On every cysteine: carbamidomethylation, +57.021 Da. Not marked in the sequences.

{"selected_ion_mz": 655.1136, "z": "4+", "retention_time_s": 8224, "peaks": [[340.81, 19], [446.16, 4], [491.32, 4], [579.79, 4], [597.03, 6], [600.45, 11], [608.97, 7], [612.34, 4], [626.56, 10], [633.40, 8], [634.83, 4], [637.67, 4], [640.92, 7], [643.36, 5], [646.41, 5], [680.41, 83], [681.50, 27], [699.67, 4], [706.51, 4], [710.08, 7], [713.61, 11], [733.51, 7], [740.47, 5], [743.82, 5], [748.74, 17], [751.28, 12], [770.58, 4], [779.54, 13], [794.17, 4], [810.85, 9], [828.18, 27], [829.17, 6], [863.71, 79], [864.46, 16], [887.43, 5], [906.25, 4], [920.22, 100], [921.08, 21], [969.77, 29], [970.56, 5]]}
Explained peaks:
  779.54 y7
  597.03 y12++
  710.08 y14++ +II
  748.74 y21+++
  600.45 b11++
  713.61 b13++ +II
  770.58 b15++ +GG
  828.18 b16++ +D
  863.71 b17++ +A
  920.22 b18++ +L
  340.81 y6++ or b7++
  680.41 y6 or b7
  969.77 y18++ or b19++
Interpretation: DAGMFGTLRHLIIGGDALVPHIVSK
Posterior probability: 0.99
Modified residues: none | Chemical formula: C118H193N33O32S | Calculated monoisotopic mass: 2616.4210 Da | Precursor mass error: +1.6 ppm | Share of listed intensity explained: 67% | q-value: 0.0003 | Protein: Surfactin synthase subunit 2 (srfAB, Q04747) | Residues: 714-738

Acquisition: The origin of the sample is Bacillus subtilis subsp. subtilis str. 168. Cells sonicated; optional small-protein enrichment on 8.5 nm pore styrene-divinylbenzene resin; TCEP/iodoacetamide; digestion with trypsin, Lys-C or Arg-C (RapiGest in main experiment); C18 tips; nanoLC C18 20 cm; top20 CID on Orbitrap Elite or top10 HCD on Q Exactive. Conditions of this sample: strain: 168 trp+; material: cells; extract: Lys-C digest; method: LTQ Orbitrap Elite, CID. The digesting enzyme was trypsin. Peptides were fragmented with CID. Fragment tolerance: 0.5 m/z.